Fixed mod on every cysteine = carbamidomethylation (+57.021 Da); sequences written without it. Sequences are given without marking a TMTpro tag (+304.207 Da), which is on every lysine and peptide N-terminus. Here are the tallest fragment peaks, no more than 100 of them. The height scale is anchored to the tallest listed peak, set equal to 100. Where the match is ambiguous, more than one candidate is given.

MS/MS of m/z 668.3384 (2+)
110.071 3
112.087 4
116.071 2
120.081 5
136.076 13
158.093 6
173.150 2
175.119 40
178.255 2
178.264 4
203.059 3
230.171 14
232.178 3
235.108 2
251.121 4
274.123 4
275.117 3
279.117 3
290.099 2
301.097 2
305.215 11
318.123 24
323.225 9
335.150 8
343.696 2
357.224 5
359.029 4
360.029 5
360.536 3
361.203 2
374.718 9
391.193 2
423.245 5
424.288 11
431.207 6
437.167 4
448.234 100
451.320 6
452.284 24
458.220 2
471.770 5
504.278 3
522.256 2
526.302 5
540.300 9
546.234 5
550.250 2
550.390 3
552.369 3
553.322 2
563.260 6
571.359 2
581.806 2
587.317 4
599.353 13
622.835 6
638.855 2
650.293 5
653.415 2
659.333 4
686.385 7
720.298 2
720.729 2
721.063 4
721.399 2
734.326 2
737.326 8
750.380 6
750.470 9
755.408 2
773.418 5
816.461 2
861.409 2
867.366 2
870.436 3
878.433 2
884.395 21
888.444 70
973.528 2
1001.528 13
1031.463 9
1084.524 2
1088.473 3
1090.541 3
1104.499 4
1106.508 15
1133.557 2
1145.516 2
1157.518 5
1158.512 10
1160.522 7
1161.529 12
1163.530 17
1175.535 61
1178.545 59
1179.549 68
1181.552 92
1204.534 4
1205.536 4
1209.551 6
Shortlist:
  FFSSDICR 99%
Elemental formula: C53[13C]7H91N13[15N]2O17S | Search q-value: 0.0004 | Source protein: Platelet glycoprotein 4 (Cd36, Q08857) | Protein's organism: Mus musculus | Order taken from the database: none
Assignments: {"y1": 175.119, "y2": 335.150, "y3": 448.234, "y4": 563.260, "y5": 650.293, "y6": 737.326, "y7": 884.395, "b1": 452.284, "b2": 599.353, "b3": 686.385, "b4": 773.418, "b5": 888.444, "b6": 1001.528, "y1-NH3": 158.093, "y2-NH3": 318.123, "y3-NH3": 431.207, "y4-NH3": 546.234, "y6-NH3": 720.298, "y7-NH3": 867.366, "b4-H2O": 755.408, "b5-H2O": 870.436, "a1": 424.288, "a2": 571.359, "a6": 973.528, "precursor-H2O++": 659.333, "int(SSD)": 290.099, "int(FSSD)": 437.167, "Imm-R-NH3": 112.087, "Imm-F": 120.081, "cleaved tag": 305.215}

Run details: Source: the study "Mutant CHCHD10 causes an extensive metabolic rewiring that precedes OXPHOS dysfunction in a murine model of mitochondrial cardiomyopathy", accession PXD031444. Sampled organism(s): Mus musculus. Sample conditions: material: heart. The protease here was trypsin. The mass spectrometer used was Orbitrap Fusion Lumos, with HCD as the fragmentation method.